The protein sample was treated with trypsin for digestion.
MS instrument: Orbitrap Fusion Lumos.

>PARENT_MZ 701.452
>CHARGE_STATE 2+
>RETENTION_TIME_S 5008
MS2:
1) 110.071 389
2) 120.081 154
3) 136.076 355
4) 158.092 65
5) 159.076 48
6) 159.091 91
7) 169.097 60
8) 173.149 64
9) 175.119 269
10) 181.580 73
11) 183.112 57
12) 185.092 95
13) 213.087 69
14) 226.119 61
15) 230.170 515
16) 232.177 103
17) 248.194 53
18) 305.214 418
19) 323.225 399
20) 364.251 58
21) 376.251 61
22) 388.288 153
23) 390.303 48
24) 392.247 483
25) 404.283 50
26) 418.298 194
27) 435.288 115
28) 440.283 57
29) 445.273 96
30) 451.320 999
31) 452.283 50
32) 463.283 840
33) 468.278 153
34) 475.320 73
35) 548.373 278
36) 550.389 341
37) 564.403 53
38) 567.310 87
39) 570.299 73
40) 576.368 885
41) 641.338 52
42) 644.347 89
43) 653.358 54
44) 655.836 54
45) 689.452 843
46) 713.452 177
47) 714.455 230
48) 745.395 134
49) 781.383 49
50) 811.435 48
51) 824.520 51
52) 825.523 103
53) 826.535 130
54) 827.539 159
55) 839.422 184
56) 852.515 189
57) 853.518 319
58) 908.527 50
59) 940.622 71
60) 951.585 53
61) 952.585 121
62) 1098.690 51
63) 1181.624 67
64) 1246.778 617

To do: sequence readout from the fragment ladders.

The 2+ precursor ion, m/z 701.452, has neutral mass 1400.889 Da.

y ions in order from the C-terminus, measured from water plus a proton (19.018):
y1 451.320: +432.302 = K(+304.21)
y2 550.389: +99.069 = V
y3 713.452: +163.063 = Y
y4 826.535: +113.083 = L/I
Intact peptide (MH+) less the final y ion: 575.36 = a gap that this step does not resolve

For the b series, read from the N-terminus and start from a proton (1.007):
b1 392.247: +391.240 = S with the terminal +304.21
b2 463.283: +71.036 = A
b3 576.368: +113.085 = L/I
b4 689.452: +113.084 = L/I
b5 852.515: +163.063 = Y
b6 951.585: +99.070 = V
The last b ion falls 432.30 short of MH+ minus water, which corresponds to K(+304.21)

Matched peptide: [TMTpro]-SAILYVK[TMTpro]. Calculated mass: 1400.889 Da. Note that the steps do not separate L from I.

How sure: high
Fragment assignments: 451.320 [y1+]; 576.368 [b3+]; 689.452 [b4+]; 463.283 [b2+]; 392.247 [b1+]; 305.214 [whole tag]; 136.076 [imm Y]; 550.389 [y2+]; 548.373 [a3+]; 852.515 [b5+]; 713.452 [y3+]; 826.535 [y4+]; 435.288 [a2+]; 445.273 [b2-H2O+]; 364.251 [a1+]; 951.585 [b6+]; 824.520 [a5+]